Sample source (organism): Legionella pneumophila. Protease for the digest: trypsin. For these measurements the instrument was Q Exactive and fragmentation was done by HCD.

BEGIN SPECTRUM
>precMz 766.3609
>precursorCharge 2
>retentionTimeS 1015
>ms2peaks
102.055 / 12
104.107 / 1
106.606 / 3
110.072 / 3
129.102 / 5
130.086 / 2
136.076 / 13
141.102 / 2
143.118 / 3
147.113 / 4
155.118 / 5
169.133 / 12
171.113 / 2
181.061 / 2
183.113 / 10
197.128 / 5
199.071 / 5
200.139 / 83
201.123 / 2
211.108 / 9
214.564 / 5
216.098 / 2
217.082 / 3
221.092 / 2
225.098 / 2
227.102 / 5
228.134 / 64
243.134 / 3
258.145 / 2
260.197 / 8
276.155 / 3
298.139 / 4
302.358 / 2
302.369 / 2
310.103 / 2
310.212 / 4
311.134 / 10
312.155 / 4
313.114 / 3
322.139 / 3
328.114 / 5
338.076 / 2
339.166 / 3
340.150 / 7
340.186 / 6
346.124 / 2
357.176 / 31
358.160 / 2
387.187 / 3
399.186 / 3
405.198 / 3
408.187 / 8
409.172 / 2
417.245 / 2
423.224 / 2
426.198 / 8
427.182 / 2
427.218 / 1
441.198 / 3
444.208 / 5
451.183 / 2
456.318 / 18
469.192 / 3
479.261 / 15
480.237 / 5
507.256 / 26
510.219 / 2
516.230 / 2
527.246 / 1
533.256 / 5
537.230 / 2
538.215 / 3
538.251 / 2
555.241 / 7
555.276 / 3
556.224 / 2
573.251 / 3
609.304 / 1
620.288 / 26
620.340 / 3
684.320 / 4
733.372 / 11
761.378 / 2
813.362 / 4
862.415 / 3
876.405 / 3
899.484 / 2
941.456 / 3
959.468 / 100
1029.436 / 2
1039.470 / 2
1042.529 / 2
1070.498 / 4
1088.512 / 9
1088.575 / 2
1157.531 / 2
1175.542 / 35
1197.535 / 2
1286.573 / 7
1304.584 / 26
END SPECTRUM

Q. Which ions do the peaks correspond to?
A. 147.113 y1, 276.155 y2, 405.198 y3, 533.256 y4, 620.288 y5, 733.372 y6, 862.415 y7, 959.468 y8, 480.237 y8^2+, 1088.512 y9, 1175.542 y10, 1304.584 y11, 228.134 b2, 357.176 b3, 444.208 b4, 573.251 b5, 129.102 y1-18, 130.086 y1-17, 258.145 y2-18, 387.187 y3-18, 516.230 y4-17, 941.456 y8-18, 1070.498 y9-18, 1157.531 y10-18, 1286.573 y11-18, 211.108 b2-17, 339.166 b3-18, 340.150 b3-17, 426.198 b4-18, 427.182 b4-17, 555.241 b5-18, 556.224 b5-17, 200.139 a2, 183.113 internal IS-18, 199.071 internal ES-18, 201.123 internal IS, 216.098 internal SQ, 217.082 internal ES, 227.102 internal EP, 243.134 internal LE, 328.114 internal ESE-18, 340.186 internal PEI, 346.124 internal ESE, 427.218 internal PEIS, 555.276 internal PEISQ, 684.320 internal PEISQE, 102.055 imm(E)

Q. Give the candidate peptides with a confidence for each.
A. NLESEPEISQEEK, 0.99

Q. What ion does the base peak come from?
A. m/z 959.468 is labelled y8, which refers to the last 8 residues (PEISQEEK), charge 1+.